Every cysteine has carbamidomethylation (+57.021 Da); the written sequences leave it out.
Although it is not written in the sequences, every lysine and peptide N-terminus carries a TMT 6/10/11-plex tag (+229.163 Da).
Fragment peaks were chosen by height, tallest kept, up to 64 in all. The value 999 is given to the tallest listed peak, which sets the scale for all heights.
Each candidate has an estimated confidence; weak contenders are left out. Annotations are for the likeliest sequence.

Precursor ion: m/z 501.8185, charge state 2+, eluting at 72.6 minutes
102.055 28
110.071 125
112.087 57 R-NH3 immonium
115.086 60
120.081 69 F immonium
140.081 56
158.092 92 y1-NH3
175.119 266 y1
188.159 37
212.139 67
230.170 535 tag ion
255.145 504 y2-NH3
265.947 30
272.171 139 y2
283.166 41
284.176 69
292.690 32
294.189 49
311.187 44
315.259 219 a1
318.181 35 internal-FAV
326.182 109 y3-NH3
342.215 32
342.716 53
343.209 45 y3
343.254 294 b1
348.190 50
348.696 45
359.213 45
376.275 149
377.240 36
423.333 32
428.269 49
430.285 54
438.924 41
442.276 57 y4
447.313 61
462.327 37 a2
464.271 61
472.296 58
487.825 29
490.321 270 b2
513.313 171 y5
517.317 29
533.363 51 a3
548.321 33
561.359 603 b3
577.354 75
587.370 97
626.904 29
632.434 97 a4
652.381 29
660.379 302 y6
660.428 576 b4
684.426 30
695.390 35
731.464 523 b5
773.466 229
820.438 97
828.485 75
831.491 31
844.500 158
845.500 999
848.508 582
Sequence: LFAVAPR
Assignment confidence: 0.99
Modified residues: only the fixed ones; Molecular formula: C45[13C]4H80N11[15N]O10; Calculated monoisotopic mass: 1001.6225 Da; Intensity explained: 56%; Bond coverage: 6 of 6; Protein match: VWFA domain-containing protein (COL6A2, A0ABI8AFK9); Protein's organism: Felis catus; Observed mass: 1001.622 Da; Stretches of unproven order: none

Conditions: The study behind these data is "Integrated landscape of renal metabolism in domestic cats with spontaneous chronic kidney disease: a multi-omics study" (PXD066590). Organism of origin: Felis catus. Experimental condition: material: kidney medulla. Enzyme: trypsin. Source instrument: Orbitrap Fusion Lumos.